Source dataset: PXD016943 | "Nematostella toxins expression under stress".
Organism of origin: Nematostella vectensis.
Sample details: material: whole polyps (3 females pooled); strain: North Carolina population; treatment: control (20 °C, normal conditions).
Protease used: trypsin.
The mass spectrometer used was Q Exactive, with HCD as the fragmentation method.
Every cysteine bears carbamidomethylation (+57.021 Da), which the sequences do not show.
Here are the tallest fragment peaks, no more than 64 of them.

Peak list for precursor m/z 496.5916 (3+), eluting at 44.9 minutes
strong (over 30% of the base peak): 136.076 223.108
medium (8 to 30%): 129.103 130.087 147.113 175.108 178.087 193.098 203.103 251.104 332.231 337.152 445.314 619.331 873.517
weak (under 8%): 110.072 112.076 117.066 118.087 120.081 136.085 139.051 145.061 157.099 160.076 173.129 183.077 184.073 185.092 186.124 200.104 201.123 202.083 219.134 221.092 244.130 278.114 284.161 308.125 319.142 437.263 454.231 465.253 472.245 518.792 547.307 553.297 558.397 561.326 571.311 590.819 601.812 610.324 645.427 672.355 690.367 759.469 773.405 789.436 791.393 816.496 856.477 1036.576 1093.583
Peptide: SYGSGYGGNSLLGKK 0.99
Precursor error: +7.6 ppm | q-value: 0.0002
Fragment assignments: 117.066 is int(GS-28), 129.103 is y1-18, 130.087 is y1-17, 136.076 is Y immonium, 145.061 is int(GS), 147.113 is y1, 173.129 is int(SL-28), 184.073 is int(NS-18), 186.124 is int(GK), 193.098 is int(YG-28), 201.123 is int(SL), 202.083 is int(NS), 221.092 is int(YG), 223.108 is a2, 251.104 is b2, 278.114 is int(GYG), 308.125 is b3, 332.231 is y3, 437.263 is y9^2, 445.314 is y4, 518.792 is y10^2, 547.307 is y11^2, 558.397 is y5, 590.819 is y12^2, 610.324 is y13-18^2, 619.331 is y13^2, 645.427 is y6, 759.469 is y7, 816.496 is y8, 856.477 is y9-17, 873.517 is y9, 1036.576 is y10